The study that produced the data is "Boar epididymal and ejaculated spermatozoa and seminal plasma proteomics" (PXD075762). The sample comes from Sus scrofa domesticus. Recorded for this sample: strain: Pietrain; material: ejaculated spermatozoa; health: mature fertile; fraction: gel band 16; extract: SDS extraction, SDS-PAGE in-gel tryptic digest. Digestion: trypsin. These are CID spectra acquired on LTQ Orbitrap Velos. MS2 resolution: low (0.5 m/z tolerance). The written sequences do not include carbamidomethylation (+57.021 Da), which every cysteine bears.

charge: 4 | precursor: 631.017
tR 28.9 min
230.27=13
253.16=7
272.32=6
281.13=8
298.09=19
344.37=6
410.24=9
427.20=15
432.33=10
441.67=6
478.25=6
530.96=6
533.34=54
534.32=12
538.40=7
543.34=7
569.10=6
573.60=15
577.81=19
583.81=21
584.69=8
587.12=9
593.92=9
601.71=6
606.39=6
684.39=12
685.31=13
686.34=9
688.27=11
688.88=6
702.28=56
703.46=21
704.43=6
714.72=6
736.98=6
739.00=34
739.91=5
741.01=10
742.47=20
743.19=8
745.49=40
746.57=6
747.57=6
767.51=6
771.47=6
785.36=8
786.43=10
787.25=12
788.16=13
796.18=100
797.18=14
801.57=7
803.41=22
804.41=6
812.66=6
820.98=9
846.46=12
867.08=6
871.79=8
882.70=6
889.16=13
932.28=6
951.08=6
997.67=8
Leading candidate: CHECDTKNTFACDHIVTCPR (99%)
PTMs: only the fixed ones
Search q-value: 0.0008
Observed mass: 2520.039 Da
Residues the ladder does not order: C1-H2, C4-D5, F10-C12, D13-H14, I15-V16, P19-R20
What each peak is: 796.18 -> y13++; 702.28 -> b5; 533.34 -> y4; 745.49 -> y6; 739.00 -> y12++; 803.41 -> b6; 703.46 -> b5 13C; 298.09 -> b2; 427.20 -> b3; 889.16 -> b14++; 534.32 -> y4 13C; 688.27 -> y11++; 432.33 -> y3; 587.12 -> b4 or b14-H2O+++; 785.36 -> b6-H2O; 997.67 -> y8; 746.57 -> y6 13C; 804.41 -> b6 13C; 272.32 -> y2